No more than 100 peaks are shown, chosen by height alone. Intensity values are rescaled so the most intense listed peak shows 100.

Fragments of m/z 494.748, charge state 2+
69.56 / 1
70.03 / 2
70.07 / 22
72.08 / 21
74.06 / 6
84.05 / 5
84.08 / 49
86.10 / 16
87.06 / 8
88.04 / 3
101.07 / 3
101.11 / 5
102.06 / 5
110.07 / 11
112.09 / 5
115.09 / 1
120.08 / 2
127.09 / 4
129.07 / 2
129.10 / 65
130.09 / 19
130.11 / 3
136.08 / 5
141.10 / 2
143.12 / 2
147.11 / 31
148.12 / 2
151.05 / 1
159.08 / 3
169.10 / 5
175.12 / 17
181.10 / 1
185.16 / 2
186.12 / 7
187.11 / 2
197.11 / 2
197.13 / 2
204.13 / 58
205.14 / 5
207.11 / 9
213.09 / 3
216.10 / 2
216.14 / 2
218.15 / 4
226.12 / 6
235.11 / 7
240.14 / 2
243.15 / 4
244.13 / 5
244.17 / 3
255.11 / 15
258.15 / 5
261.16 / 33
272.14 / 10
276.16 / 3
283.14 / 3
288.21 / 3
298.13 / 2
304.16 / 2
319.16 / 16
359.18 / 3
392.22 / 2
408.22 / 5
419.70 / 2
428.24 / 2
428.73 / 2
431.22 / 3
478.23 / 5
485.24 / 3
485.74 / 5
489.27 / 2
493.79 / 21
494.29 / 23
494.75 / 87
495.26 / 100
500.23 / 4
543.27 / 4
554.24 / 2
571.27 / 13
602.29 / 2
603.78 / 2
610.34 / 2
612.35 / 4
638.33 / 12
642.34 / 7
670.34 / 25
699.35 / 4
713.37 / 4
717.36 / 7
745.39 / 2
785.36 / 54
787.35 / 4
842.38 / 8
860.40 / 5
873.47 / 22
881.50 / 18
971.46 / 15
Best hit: DRPMAVDGK (prob. 0.99)
Chemical formula: C40H69N13O14S
Calculated mass: 987.4808 Da
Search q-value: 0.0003
Precursor neutral mass: 987.481 Da
Order taken from the database: P3-M4
Ion assignments:
70.07 → imm. P
72.08 → imm. V
84.08 → imm. K-NH3
88.04 → a1
101.11 → imm. K
112.09 → imm. R-NH3
129.10 → y1-H2O
130.09 → y1-NH3
130.11 → y1-H2O isotope
147.11 → y1
148.12 → y1 isotope
186.12 → y2-H2O
187.11 → y2-NH3
204.13 → y2
205.14 → y2 isotope
255.11 → b2-NH3
272.14 → b2
319.16 → y3
359.18 → y7++
485.74 → precursor-H2O++
489.27 → y5
494.75 → precursor++
500.23 → b4
543.27 → a5
554.24 → b5-NH3
571.27 → b5
602.29 → y6-H2O
642.34 → a6
670.34 → b6
699.35 → y7-H2O
717.36 → y7
785.36 → b7
842.38 → b8
873.47 → y8

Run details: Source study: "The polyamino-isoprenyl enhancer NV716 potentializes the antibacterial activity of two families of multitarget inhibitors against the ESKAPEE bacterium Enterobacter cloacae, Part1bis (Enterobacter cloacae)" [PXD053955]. The sample under study is from Enterobacter cloacae. Recorded for this sample: strain: ATCC 23355; material: cell lysate; extract: streptavidin enrichment of click-labelled proteins. The proteins underwent trypsin digestion. Mass spectrometer used: Q Exactive Plus. Fragment m/z values are singly charged equivalents where a charge could be assigned, and as recorded otherwise.